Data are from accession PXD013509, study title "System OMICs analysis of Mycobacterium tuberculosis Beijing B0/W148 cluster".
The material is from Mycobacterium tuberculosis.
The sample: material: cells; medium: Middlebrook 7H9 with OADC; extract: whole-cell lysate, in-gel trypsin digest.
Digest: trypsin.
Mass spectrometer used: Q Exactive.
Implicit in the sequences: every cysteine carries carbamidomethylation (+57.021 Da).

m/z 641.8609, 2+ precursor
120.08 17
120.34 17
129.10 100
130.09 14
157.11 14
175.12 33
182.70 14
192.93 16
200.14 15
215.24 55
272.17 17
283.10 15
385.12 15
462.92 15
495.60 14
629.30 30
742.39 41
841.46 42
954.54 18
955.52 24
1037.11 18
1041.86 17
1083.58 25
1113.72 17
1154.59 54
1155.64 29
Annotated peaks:
- y1-H2O, 157.11
- y1, 175.12
- b2, 200.14
- y4, 629.30
- y5, 742.39
- y6, 841.46
- y7, 954.54
- y8, 1083.58
Leading candidate: KAEIVLQYYR, 0.99
Elemental formula: C60H95N15O16 | Calculated mass: 1281.7081 Da | Precursor error: -0.7 ppm | Backbone bonds with an ion: 6 of 9 | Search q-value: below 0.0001 | Protein: Ribonucleoside-diphosphate reductase subunit beta nrdF2 (nrdF2, P9WH71) | Neutral mass: 1281.707 Da | Residues the ladder does not order: K1-A2, Q7-Y9